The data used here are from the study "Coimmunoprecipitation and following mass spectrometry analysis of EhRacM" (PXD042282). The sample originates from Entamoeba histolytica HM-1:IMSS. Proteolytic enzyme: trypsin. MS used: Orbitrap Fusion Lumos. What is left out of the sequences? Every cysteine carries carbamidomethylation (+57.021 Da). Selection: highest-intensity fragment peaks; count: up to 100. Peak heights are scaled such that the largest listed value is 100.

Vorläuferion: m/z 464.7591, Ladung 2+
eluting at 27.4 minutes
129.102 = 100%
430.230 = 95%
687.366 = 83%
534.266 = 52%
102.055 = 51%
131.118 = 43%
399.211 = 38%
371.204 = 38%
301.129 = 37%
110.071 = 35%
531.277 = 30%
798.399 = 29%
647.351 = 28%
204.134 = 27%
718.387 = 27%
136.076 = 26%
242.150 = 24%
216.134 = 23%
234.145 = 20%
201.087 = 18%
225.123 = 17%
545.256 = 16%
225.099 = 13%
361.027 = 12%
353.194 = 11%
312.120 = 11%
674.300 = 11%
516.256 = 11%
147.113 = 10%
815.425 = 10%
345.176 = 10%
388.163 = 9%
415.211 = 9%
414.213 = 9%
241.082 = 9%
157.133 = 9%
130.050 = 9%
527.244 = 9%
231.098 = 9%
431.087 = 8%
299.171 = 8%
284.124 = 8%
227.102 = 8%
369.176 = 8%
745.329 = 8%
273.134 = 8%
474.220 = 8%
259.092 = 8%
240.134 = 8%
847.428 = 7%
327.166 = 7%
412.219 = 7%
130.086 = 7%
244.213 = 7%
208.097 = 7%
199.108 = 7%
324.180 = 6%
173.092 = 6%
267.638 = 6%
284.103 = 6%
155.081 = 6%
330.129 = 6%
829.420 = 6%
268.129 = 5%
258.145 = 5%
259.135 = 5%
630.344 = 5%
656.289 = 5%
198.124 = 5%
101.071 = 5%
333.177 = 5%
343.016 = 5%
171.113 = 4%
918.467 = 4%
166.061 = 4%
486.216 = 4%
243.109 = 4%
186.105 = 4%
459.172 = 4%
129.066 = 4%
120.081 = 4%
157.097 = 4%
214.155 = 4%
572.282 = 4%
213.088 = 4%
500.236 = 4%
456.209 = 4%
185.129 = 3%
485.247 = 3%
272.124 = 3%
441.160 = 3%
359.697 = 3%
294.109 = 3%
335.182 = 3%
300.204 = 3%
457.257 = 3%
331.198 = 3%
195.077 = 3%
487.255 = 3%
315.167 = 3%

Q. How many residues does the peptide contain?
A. Residues: 9.

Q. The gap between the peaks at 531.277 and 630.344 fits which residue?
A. A gap of 99.067 fits valine (V), residue mass 99.068.

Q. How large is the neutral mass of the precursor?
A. First m/z − 1.00728, then × 2: 927.504 Da.

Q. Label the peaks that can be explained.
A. 101.071 = Imm-Q | 102.055 = Imm-E | 129.102 = y1-H2O | 130.086 = y1-NH3 | 147.113 = y1 | 204.134 = y2 | 214.155 = a2 | 225.123 = b2-NH3 | 240.134 = int(GVT-H2O) | 242.150 = b2 | 258.145 = int(GVT) | 284.124 = int(PEG) | 299.171 = b3 | 315.167 = y3-H2O | 333.177 = y3 | 335.182 = y7-H2O++ | 399.211 = y8-H2O++ | 412.219 = y4-H2O | 430.230 = y4 | 531.277 = y5 | 630.344 = y6 | 687.366 = y7 | 798.399 = y8-NH3 | 815.425 = y8

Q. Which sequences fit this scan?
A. IQGVTPEGK
Certainty: very strong

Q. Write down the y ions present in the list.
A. y1, y2, y3, y4, y5, y6, y7 and y8.